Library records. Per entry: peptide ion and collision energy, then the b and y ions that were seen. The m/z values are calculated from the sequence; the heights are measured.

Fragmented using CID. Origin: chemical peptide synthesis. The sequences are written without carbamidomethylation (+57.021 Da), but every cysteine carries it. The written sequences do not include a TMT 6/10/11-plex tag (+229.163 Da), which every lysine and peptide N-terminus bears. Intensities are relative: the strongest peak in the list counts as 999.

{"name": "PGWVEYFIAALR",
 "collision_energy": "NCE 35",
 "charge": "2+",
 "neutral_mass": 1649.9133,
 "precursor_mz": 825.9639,
 "peaks": [[288.203, 10, "y2"], [345.719, 10, "y6(2+)"], [359.240, 20, "y3"], [384.244, 60, "b2"], [427.250, 20, "y7(2+)"], [430.277, 40, "y4"], [491.771, 30, "y8(2+)"], [541.306, 10, "y9(2+)"], [543.361, 50, "y5"], [570.324, 180, "b3"], [634.345, 30, "y10(2+)"], [662.856, 40, "y11(2+)"], [669.392, 170, "b4"], [690.430, 270, "y6"], [798.435, 999, "b5"], [853.493, 170, "y7"], [961.498, 90, "b6"], [982.536, 140, "y8"], [1081.604, 180, "y9"], [1108.567, 130, "b7"], [1221.651, 90, "b8"], [1267.683, 70, "y10"], [1292.688, 80, "b9"], [1324.705, 60, "y11"], [1363.725, 80, "b10"], [1476.809, 130, "b11"]]}

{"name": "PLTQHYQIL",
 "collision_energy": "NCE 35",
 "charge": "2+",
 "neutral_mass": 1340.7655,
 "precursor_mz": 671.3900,
 "peaks": [[373.245, 10, "y3"], [403.740, 70, "b5(2+)"], [440.307, 10, "b2"], [485.271, 130, "b6(2+)"], [536.308, 20, "y4"], [541.355, 30, "b3"], [549.301, 999, "b7(2+)"], [605.843, 849, "b8(2+)"], [806.472, 100, "b5"], [969.536, 100, "b6"]]}

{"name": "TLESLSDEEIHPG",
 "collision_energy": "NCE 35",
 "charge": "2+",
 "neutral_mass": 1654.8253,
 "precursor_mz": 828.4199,
 "peaks": [[310.151, 30, "y3"], [423.235, 20, "y4"], [442.193, 10, "y8(2+)"], [444.302, 10, "b2"], [552.278, 30, "y5"], [573.345, 50, "b3"], [606.773, 20, "y11(2+)"], [660.377, 20, "b4"], [663.315, 20, "y12(2+)"], [681.320, 70, "y6"], [742.378, 999, "b11(2+)"], [773.461, 80, "b5"], [790.904, 40, "b12(2+)"], [796.347, 110, "y7"], [860.493, 40, "b6"], [883.379, 20, "y8"], [975.520, 120, "b7"], [1083.495, 20, "y10"], [1104.562, 50, "b8"], [1233.605, 220, "b9"], [1346.689, 410, "b10"], [1483.748, 40, "b11"]]}

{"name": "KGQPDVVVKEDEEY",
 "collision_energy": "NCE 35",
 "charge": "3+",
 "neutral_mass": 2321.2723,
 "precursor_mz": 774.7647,
 "peaks": [[294.218, 16, "b1(2+)"], [322.728, 32, "b2(2+)"], [386.758, 286, "b3(2+)"], [492.798, 999, "b5(2+)"], [542.332, 254, "b6(2+)"], [587.428, 63, "b1"], [591.866, 270, "b7(2+)"], [641.400, 159, "b8(2+)"], [644.450, 48, "b2"], [684.236, 63, "y5"], [820.029, 95, "b9(2+)"], [884.550, 48, "b10(2+)"], [942.064, 79, "b11(2+)"], [984.588, 79, "b5"], [1006.585, 95, "b12(2+)"], [1041.494, 190, "y6"], [1071.106, 48, "b13(2+)"], [1083.656, 381, "b6"], [1140.562, 206, "y7"], [1182.725, 32, "b7"], [1239.631, 111, "y8"], [1281.793, 32, "b8"], [1338.699, 174, "y9"], [1550.779, 79, "y11"]]}